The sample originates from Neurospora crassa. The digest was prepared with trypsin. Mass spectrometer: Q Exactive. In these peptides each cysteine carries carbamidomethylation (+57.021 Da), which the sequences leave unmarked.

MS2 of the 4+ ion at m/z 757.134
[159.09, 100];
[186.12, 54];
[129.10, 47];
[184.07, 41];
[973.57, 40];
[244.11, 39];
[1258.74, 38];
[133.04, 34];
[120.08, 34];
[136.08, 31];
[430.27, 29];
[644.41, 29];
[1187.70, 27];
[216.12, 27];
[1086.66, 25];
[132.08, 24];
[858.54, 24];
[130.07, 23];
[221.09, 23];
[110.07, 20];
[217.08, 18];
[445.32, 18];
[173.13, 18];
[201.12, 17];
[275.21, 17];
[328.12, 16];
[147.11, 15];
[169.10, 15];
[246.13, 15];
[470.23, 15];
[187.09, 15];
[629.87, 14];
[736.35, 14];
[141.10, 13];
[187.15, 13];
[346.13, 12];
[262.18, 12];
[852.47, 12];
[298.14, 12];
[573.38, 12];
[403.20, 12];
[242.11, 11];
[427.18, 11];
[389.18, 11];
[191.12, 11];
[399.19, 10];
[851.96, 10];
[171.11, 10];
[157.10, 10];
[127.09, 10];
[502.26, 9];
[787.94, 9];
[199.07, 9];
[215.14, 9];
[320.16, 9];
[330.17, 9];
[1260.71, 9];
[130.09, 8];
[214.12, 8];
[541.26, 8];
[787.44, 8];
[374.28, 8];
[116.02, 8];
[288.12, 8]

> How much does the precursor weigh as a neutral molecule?
(m/z − 1.00728) × 4 = 3024.507 Da.

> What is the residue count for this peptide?
28 residues long.

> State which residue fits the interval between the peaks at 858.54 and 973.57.
The match is aspartate (D): gap 115.03, residue mass 115.03.

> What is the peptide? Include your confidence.
  YGVSITDACIGWEDTVATLDTLAQAVKK, near certain, 99%

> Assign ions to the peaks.
147.11 = y1; 275.21 = y2; 374.28 = y3; 445.32 = y4; 573.38 = y5; 644.41 = y6; 858.54 = y8; 973.57 = y9; 1086.66 = y10; 1187.70 = y11; 1258.74 = y12; 629.87 = y12++; 787.44 = y15++; 851.96 = y16++; 221.09 = b2; 320.16 = b3; 736.35 = b7; 129.10 = y1-H2O; 130.09 = y1-NH3; 389.18 = b4-H2O; 502.26 = b5-H2O; 157.10 = internal GV; 171.11 = internal IG; 173.13 = internal SI-CO; 187.15 = internal IT-CO; 199.07 = internal TD-H2O; 201.12 = internal SI; 215.14 = internal IT; 216.12 = internal GW-CO; 217.08 = internal TD; 244.11 = internal GW; 288.12 = internal TDA; 328.12 = internal EDT-H2O; 330.17 = internal ITD; 346.13 = internal EDT; 133.04 = immonium C(cam); 136.08 = immonium Y; 159.09 = immonium W; 787.94 = y15++ iso1

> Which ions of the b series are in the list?
b2, b3 and b7.

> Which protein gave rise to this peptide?
Phospho-2-dehydro-3-deoxyheptonate aldolase (aro-7, Q7SCQ0), residues 338 to 365.